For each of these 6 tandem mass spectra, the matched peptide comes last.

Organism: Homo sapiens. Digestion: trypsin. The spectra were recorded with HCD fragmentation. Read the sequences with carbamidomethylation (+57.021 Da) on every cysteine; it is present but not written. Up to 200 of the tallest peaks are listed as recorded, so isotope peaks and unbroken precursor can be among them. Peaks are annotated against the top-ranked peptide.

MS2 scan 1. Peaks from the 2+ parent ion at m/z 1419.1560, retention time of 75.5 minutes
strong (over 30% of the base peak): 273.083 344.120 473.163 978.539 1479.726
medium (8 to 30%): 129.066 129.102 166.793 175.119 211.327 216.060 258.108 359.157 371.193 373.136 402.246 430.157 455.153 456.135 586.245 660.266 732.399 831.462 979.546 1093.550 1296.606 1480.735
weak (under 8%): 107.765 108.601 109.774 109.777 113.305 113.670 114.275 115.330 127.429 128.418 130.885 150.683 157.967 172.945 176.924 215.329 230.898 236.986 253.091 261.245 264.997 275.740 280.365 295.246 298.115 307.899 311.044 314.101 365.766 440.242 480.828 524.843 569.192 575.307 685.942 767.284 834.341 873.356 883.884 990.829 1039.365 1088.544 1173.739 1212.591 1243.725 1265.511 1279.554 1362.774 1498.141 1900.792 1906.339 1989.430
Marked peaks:
m/z 129.07: internal GA
m/z 175.12: y1
m/z 216.06: b2
m/z 258.11: internal GAE
m/z 273.08: b3
m/z 344.12: b4
m/z 359.16: internal DKD
m/z 371.19: internal GAEL
m/z 373.14: internal DGAE
m/z 402.25: y3
m/z 455.15: b5-H2O
m/z 473.16: b5
m/z 586.25: b6
m/z 732.40: y7
m/z 831.46: y8
m/z 978.54: y9
m/z 979.55: y9 iso1
m/z 1479.73: y14
m/z 1480.74: y14 iso1
Hits:
  [Carbamyl]-GDGAELIWDKDDPSAMDFVTSAANLR | 90%
Organism: Homo sapiens

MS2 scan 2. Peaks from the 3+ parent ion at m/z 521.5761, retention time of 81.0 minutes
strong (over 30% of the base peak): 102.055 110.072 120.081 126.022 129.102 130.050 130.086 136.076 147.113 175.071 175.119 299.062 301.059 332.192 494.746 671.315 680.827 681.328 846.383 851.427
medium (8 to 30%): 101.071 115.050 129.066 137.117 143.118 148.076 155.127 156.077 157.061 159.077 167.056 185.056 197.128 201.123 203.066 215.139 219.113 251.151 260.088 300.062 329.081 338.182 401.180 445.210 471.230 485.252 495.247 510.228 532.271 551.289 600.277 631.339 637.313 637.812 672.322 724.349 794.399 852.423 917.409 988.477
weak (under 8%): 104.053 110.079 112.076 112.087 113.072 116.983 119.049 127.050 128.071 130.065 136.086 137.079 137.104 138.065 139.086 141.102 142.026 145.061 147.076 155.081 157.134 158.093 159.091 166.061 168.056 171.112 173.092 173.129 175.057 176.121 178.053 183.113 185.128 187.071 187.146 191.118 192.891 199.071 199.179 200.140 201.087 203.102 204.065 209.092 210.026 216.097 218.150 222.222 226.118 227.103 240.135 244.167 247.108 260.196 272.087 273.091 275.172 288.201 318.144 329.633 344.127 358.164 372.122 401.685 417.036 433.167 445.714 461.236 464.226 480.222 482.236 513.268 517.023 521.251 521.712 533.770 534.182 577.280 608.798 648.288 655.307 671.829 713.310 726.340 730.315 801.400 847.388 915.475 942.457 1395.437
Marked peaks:
m/z 101.07: internal GA-CO
m/z 102.06: imm. E
m/z 110.07: imm. H
m/z 115.05: internal GG
m/z 127.05: internal SG-H2O
m/z 129.07: internal GA
m/z 129.10: y1-H2O
m/z 130.09: y1-NH3
m/z 136.08: imm. Y
m/z 137.08: imm. Y iso1
m/z 143.12: internal VA-CO
m/z 145.06: internal SG
m/z 147.11: y1
m/z 159.08: internal EG-CO
m/z 171.11: internal VA
m/z 173.09: internal AE-CO
m/z 175.07: a2
m/z 185.06: b2-H2O
m/z 187.07: internal EG
m/z 200.14: y2-H2O
m/z 201.09: internal AE
m/z 201.12: y2-NH3
m/z 203.07: b2
m/z 218.15: y2
m/z 251.15: internal LH
m/z 260.09: internal SGN[Deamidated]
m/z 272.09: b3-H2O
m/z 275.17: y3
m/z 332.19: y4
m/z 461.24: y5
m/z 494.75: y10(2+)
m/z 495.25: y10(2+) iso1
m/z 532.27: y6
m/z 551.29: y11(2+)
m/z 608.80: y12(2+)
m/z 631.34: y7
m/z 637.31: y13(2+)
m/z 637.81: y13(2+) iso1
m/z 671.83: y14-H2O(2+)
m/z 680.83: y14(2+)
m/z 681.33: y14(2+) iso1
m/z 724.35: y15(2+)
m/z 794.40: y8
m/z 851.43: y9
m/z 852.42: y9 iso1
m/z 988.48: y10
Hits:
  DSSGN[Deamidated]LHGYVAEGGAK | 99%
Organism: Homo sapiens

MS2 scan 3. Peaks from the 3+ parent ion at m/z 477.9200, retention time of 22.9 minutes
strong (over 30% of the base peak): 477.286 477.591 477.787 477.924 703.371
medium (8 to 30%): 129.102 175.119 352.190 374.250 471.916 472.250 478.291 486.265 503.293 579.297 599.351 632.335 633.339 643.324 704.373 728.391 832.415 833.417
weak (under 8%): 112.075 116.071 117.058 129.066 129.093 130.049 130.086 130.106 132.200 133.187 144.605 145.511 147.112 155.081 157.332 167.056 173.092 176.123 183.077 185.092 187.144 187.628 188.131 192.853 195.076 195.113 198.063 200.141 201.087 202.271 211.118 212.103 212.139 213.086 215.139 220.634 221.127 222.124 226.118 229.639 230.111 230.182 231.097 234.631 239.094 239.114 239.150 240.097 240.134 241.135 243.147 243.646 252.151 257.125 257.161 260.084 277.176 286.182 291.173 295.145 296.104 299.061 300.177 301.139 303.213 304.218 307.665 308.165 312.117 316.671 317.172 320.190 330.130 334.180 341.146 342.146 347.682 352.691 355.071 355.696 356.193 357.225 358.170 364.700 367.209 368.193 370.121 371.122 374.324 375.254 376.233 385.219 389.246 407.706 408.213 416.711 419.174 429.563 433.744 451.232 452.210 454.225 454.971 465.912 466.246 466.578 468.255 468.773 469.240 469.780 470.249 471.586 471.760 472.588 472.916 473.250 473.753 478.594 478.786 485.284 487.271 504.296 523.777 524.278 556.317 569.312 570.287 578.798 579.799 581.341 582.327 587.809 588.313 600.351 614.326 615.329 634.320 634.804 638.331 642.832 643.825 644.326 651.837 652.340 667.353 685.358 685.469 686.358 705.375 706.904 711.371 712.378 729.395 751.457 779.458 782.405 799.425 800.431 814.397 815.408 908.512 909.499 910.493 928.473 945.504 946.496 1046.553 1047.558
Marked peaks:
m/z 173.09: internal EA-CO
m/z 175.12: y1
m/z 176.12: y1 iso1
m/z 183.08: internal EA-H2O
m/z 187.14: internal TL-CO
m/z 187.63: y3(2+)
m/z 188.13: y3(2+) iso1
m/z 200.14: internal AK
m/z 201.09: internal EA
m/z 212.10: internal QT-H2O
m/z 215.14: internal TL
m/z 230.11: internal QT
m/z 234.63: b4-H2O(2+)
m/z 239.15: b2-H2O
m/z 240.13: b2-NH3
m/z 241.14: b2-NH3 iso1
m/z 243.15: y4-H2O(2+)
m/z 243.65: y4-H2O(2+) iso1
m/z 252.15: y4(2+)
m/z 257.13: internal QQ
m/z 257.16: b2
m/z 291.17: b5-H2O(2+)
m/z 300.18: b5(2+)
m/z 303.21: y2
m/z 304.22: y2 iso1
m/z 307.67: y5-H2O(2+)
m/z 308.17: y5-H2O(2+) iso1
m/z 312.12: internal EAE-H2O
m/z 316.67: y5(2+)
m/z 317.17: y5(2+) iso1
m/z 330.13: internal EAE
m/z 352.19: y6(2+)
m/z 352.69: y6(2+) iso1
m/z 355.70: b6-H2O(2+)
m/z 357.23: a3
m/z 358.17: internal QQT
m/z 364.70: b6(2+)
m/z 367.21: b3-H2O
m/z 368.19: b3-NH3
m/z 374.25: y3
m/z 375.25: y3 iso1
m/z 385.22: b3
m/z 407.71: y7-H2O(2+)
m/z 416.71: y7(2+)
m/z 468.26: b4-H2O
m/z 469.24: b4-NH3
m/z 471.59: prec-H2O(3+)
m/z 471.92: prec-NH3(3+)
m/z 472.25: prec-NH3(3+) iso1
m/z 472.59: prec-NH3(3+) iso2
m/z 477.59: prec(3+)
m/z 477.92: prec(3+) iso1
m/z 485.28: y4-H2O
m/z 486.27: b4
m/z 487.27: b4 iso1
m/z 503.29: y4
m/z 504.30: y4 iso1
m/z 523.78: y9(2+)
m/z 524.28: y9(2+) iso1
m/z 578.80: y10-H2O(2+)
m/z 579.30: y10-NH3(2+)
m/z 579.80: y10-NH3(2+) iso1
m/z 581.34: b5-H2O
m/z 582.33: b5-NH3
m/z 587.81: y10(2+)
m/z 588.31: y10(2+) iso1
m/z 599.35: b5
m/z 600.35: b5 iso1
m/z 614.33: y5-H2O
m/z 615.33: y5-H2O iso1
m/z 632.34: y5
m/z 633.34: y5 iso1
m/z 642.83: y11-H2O(2+)
m/z 643.32: y11-NH3(2+)
m/z 643.83: y11-NH3(2+) iso1
m/z 644.33: y11-NH3(2+) iso2
m/z 651.84: y11(2+)
m/z 652.34: y11(2+) iso1
m/z 685.36: y6-H2O
m/z 686.36: y6-H2O iso1
m/z 703.37: y6
m/z 704.37: y6 iso1
m/z 705.38: y6 iso2
m/z 711.37: b6-NH3
m/z 712.38: b6-NH3 iso1
m/z 728.39: b6
m/z 729.40: b6 iso1
m/z 782.41: b7-NH3
m/z 799.43: b7
m/z 800.43: b7 iso1
m/z 814.40: y7-H2O
m/z 832.42: y7
m/z 833.42: y7 iso1
m/z 928.47: b8
m/z 945.50: y8
m/z 1046.55: y9
m/z 1047.56: y9 iso1
Hits:
  KQQTLEAEEAKR with an M+1 precursor | 90%
Organism: Homo sapiens

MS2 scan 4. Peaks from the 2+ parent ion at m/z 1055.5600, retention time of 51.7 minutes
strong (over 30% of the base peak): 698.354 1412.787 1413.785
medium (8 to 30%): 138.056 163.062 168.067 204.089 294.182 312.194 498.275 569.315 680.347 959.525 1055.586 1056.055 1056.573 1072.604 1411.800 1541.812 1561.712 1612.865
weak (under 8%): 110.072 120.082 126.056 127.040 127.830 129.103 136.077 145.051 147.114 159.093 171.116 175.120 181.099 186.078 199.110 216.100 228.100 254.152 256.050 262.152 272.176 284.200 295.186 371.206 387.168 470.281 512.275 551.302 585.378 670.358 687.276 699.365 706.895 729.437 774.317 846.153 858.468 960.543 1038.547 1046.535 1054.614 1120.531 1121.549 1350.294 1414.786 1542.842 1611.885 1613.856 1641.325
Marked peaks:
m/z 159.09: imm. W
m/z 171.12: a2
m/z 175.12: y1
m/z 181.10: b2-H2O
m/z 199.11: b2
m/z 284.20: a3
m/z 294.18: b3-H2O
m/z 295.19: b3-H2O iso1
m/z 312.19: b3
m/z 387.17: internal WAE
m/z 470.28: a4
m/z 498.28: b4
m/z 551.30: b5-H2O
m/z 569.32: b5
m/z 585.38: y5
m/z 670.36: a6
m/z 680.35: b6-H2O
m/z 698.35: b6
m/z 706.90: y14(2+)
m/z 729.44: y7
m/z 858.47: y8
m/z 959.53: y9
m/z 1038.55: b10
m/z 1072.60: y10
m/z 1412.79: y14
m/z 1413.79: y14 iso1
m/z 1414.79: y14 iso2
m/z 1541.81: y15
m/z 1612.87: y16
m/z 1613.86: y16 iso1
Hits:
  PTLWAEPGSVITQ[Deamidated]GSPVTLR | 90%

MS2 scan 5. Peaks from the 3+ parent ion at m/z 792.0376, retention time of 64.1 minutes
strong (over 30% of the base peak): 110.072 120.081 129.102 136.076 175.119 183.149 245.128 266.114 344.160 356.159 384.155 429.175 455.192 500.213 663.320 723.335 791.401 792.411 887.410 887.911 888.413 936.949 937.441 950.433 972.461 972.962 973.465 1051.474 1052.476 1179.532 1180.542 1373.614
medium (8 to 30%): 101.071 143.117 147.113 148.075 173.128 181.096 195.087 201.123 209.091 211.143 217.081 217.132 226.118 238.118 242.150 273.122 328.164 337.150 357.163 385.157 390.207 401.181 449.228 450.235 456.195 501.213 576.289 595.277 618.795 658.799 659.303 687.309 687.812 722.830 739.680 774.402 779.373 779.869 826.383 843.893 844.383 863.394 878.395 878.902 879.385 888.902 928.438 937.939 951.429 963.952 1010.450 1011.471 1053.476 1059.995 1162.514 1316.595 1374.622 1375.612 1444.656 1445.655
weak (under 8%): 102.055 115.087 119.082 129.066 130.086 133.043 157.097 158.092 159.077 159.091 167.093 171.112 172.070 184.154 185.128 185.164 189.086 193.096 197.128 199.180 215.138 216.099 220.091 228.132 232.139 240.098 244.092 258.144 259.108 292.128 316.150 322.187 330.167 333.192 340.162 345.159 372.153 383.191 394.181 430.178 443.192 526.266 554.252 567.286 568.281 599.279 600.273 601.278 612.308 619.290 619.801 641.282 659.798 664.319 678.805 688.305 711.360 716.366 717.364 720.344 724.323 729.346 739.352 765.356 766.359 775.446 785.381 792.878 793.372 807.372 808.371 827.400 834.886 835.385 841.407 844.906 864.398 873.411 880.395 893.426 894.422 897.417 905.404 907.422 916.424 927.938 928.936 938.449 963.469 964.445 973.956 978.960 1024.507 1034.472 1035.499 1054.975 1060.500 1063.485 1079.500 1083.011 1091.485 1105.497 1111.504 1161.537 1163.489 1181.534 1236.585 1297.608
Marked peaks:
m/z 101.07: imm. Q
m/z 102.06: imm. E
m/z 110.07: imm. H
m/z 136.08: imm. Y
m/z 158.09: y1-NH3
m/z 159.09: imm. W
m/z 175.12: y1
m/z 216.10: internal GTG
m/z 232.14: y2
m/z 242.15: internal LAG
m/z 258.14: internal AVS
m/z 316.15: internal VSE
m/z 330.17: internal SEL
m/z 333.19: y3
m/z 390.21: y4
m/z 394.18: internal AGHQ
m/z 576.29: y5
m/z 658.80: y12(2+)
m/z 659.30: y12(2+) iso1
m/z 663.32: y6
m/z 664.32: y6 iso1
m/z 678.81: y13-NH3(2+)
m/z 687.31: y13(2+)
m/z 687.81: y13(2+) iso1
m/z 722.83: y14(2+)
m/z 723.34: y14(2+) iso1
m/z 779.37: y15(2+)
m/z 779.87: y15(2+) iso1
m/z 834.89: y16-H2O(2+)
m/z 835.39: y16-H2O(2+) iso1
m/z 843.89: y16(2+)
m/z 863.39: y8
m/z 864.40: y8 iso1
m/z 878.40: y17-H2O(2+)
m/z 878.90: y17-H2O(2+) iso1
m/z 887.41: y17(2+)
m/z 887.91: y17(2+) iso1
m/z 888.41: y17(2+) iso2
m/z 927.94: y18-H2O(2+)
m/z 928.44: y18-NH3(2+)
m/z 928.94: y18-NH3(2+) iso1
m/z 936.95: y18(2+)
m/z 950.43: y9
m/z 951.43: y9 iso1
m/z 963.47: y19-H2O(2+)
m/z 963.95: y19-NH3(2+)
m/z 972.46: y19(2+)
m/z 972.96: y19(2+) iso1
m/z 973.47: y19(2+) iso2
m/z 1051.47: y10
m/z 1052.48: y10 iso1
m/z 1053.48: y10 iso2
m/z 1063.49: b20-NH3(2+)
m/z 1091.49: b21-H2O(2+)
m/z 1161.54: y11-H2O
m/z 1162.51: y11-NH3
m/z 1179.53: y11
m/z 1180.54: y11 iso1
m/z 1316.60: y12
m/z 1373.61: y13
m/z 1374.62: y13 iso1
m/z 1444.66: y14
m/z 1445.66: y14 iso1
Hits:
  [Acetyl]-QPYAVSELAGHQTSAESWGTGR | 99%
Organism: Homo sapiens

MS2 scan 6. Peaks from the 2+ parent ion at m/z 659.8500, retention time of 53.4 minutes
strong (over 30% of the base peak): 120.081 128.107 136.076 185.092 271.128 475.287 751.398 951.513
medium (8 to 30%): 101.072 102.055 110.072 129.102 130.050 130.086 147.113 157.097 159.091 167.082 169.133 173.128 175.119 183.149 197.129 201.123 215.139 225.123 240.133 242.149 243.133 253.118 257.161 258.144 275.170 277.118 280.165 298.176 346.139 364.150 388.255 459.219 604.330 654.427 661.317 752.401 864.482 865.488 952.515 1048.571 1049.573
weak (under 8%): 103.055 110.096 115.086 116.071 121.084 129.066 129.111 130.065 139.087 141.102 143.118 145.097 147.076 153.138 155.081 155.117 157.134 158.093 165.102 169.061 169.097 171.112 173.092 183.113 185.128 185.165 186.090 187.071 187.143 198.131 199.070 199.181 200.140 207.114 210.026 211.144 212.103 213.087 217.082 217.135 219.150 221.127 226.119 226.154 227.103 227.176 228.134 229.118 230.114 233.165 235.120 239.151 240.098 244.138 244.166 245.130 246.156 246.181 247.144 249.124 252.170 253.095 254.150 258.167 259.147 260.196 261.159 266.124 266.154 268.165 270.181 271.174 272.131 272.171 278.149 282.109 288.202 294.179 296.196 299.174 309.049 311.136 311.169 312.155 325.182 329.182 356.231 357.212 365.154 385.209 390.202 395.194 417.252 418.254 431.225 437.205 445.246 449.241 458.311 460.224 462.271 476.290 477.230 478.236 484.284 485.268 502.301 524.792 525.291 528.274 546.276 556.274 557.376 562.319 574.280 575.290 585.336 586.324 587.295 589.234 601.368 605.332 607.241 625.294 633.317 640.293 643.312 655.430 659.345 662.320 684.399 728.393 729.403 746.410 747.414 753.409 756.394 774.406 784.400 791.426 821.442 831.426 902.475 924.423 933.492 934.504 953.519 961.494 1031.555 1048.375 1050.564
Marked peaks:
m/z 101.07: imm. Q
m/z 102.06: imm. E
m/z 120.08: imm. F
m/z 121.08: imm. F iso1
m/z 128.11: a1
m/z 129.10: y1-H2O
m/z 129.11: a1 iso1
m/z 130.09: y1-NH3
m/z 147.11: y1
m/z 157.10: internal PS-CO
m/z 167.08: internal PS-H2O
m/z 173.13: internal SI-CO
m/z 183.11: internal SI-H2O
m/z 185.09: internal PS
m/z 199.07: internal ES-H2O
m/z 201.12: internal SI
m/z 213.09: internal DP
m/z 217.08: internal ES
m/z 233.17: internal IF-CO
m/z 242.15: internal LQ
m/z 243.13: a2
m/z 244.14: a2 iso1
m/z 249.12: internal FE-CO
m/z 253.12: b2-H2O
m/z 257.16: y2-H2O
m/z 258.14: y2-NH3
m/z 258.17: y2-H2O iso1
m/z 259.15: y2-NH3 iso1
m/z 261.16: internal IF
m/z 271.13: b2
m/z 272.13: b2 iso1
m/z 275.17: y2
m/z 277.12: internal FE
m/z 280.17: internal PSI-H2O
m/z 298.18: internal PSI
m/z 311.17: internal SLQ-H2O
m/z 329.18: internal SLQ
m/z 346.14: internal FES-H2O
m/z 364.15: internal FES
m/z 365.15: internal FES iso1
m/z 388.26: y3
m/z 390.20: internal IFE
m/z 437.21: b4-H2O
m/z 445.25: internal PSIF
m/z 475.29: y4
m/z 476.29: y4 iso1
m/z 524.79: y9(2+)
m/z 525.29: y9(2+) iso1
m/z 586.32: y5-H2O
m/z 604.33: y5
m/z 605.33: y5 iso1
m/z 661.32: internal PSIFES
m/z 662.32: internal PSIFES iso1
m/z 751.40: y6
m/z 752.40: y6 iso1
m/z 753.41: y6 iso2
m/z 864.48: y7
m/z 865.49: y7 iso1
m/z 951.51: y8
m/z 952.52: y8 iso1
m/z 953.52: y8 iso2
m/z 1048.57: y9
m/z 1049.57: y9 iso1
Hits:
  [Acetyl]-LDPSIFESLQK | 99%
Organism: Homo sapiens